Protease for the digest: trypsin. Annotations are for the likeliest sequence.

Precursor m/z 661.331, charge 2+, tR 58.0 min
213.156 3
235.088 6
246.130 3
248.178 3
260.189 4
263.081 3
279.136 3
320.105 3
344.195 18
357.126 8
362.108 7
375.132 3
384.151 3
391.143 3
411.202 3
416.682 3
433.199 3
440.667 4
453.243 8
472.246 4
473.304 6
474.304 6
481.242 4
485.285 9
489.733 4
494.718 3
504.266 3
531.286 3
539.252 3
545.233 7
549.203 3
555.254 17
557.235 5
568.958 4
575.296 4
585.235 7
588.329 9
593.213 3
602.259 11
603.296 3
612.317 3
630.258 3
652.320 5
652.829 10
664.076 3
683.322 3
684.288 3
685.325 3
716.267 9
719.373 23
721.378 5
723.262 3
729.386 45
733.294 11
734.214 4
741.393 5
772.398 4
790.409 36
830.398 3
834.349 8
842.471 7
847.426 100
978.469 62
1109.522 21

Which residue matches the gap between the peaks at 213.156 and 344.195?
They sit 131.039 apart, and that matches methionine (M) (residue mass 131.040).

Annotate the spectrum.
847.426 -> y8, 978.469 -> y9, 790.409 -> y7, 719.373 -> y6, 1109.522 -> y10, 344.195 -> b3, 555.254 -> y10++, 652.829 -> prec-NH3++, 588.329 -> y5, 473.304 -> y4, 652.320 -> prec-H2O++, 489.733 -> y9++, 772.398 -> y7-H2O, 575.296 -> a6, 375.132 -> int(GAMD), 320.105 -> int(MMG), 391.143 -> int(MMGA), 603.296 -> b6, 830.398 -> y8-NH3, 213.156 -> b2

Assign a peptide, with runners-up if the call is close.
VIMMGAMDNLVK 99%

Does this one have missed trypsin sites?
Missed cleavages: none.

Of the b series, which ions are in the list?
b2, b3 and b6.

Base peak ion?
At m/z 847.426: y8, corresponding to the last 8 residues (GAMDNLVK), charge 1+.